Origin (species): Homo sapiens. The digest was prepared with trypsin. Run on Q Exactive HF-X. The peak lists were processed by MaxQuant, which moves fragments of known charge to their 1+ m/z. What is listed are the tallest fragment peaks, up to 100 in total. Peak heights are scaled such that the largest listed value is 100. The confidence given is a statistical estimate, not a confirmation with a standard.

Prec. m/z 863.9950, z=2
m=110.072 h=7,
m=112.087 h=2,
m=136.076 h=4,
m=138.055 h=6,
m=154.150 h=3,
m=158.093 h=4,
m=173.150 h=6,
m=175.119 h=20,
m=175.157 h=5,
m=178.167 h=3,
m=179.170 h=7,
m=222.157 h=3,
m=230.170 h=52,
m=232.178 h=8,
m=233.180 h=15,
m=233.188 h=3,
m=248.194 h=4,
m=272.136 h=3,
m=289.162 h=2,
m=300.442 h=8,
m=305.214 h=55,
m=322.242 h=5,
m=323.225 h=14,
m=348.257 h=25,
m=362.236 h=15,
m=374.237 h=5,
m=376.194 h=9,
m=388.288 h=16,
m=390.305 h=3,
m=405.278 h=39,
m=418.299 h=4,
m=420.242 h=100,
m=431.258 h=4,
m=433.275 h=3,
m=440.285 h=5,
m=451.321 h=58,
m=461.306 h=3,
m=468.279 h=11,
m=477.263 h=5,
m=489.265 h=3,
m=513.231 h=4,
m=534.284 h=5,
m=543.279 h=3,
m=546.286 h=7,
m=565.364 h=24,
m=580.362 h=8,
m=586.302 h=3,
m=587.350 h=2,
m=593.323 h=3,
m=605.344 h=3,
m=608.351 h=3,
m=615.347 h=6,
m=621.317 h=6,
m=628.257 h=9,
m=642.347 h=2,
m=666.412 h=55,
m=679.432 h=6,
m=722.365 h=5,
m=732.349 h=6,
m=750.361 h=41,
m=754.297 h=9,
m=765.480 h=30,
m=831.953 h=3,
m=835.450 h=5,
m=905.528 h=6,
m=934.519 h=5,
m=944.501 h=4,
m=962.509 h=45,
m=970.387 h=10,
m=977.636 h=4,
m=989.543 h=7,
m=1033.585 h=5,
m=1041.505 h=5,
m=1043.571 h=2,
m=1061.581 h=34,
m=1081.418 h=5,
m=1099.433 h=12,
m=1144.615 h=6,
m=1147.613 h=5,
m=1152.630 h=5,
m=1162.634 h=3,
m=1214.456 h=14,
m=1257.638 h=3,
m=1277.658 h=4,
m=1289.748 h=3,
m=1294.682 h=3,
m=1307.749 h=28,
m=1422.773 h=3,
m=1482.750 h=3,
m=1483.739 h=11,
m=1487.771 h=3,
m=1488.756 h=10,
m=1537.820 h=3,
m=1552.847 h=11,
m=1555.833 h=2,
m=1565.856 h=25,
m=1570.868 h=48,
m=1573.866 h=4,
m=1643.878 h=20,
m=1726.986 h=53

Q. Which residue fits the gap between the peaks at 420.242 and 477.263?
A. The residue matching the gap of 57.021 is glycine (G), residue mass 57.021.

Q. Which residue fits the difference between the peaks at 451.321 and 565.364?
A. Observed difference: 114.043. Matching residue: asparagine (N). Residue mass: 114.043.

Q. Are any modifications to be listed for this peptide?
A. Yes, report a TMTpro tag on the N-terminus, deamidation on N1 and a TMTpro tag on K11.

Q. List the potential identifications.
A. [TMTpro]-N[Deamidated]GGSEIVVTNK[TMTpro]
How sure: very strong, 99%

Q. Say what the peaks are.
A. 420.242 (b1); 451.321 (y1); 305.214 (tag ion); 666.412 (y3); 1726.986 (precursor); 962.509 (b7); 750.361 (b5); 1061.581 (b8); 765.480 (y4); 1307.749 (y10); 565.364 (y2); 732.349 (b5-H2O); 1144.615 (b9-H2O); 621.317 (b4); 477.263 (b2); 934.519 (a7); 722.365 (a5); 1033.585 (a8); 534.284 (b3); 977.636 (y6); 944.501 (b7-H2O); 1289.748 (y10-H2O); 593.323 (a4); 1162.634 (b9); 1043.571 (b8-H2O)

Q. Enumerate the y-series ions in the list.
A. y1, y2, y3, y4, y6 and y10.

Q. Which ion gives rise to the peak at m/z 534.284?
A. The ion b3 gives the peak at m/z 534.284; it corresponds to the first 3 residues (NGG), charge 1+.

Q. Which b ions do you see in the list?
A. b1, b2, b3, b4, b5, b7, b8 and b9.

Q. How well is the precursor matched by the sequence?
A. Error in ppm: -0.2 (calculated m/z 863.9952).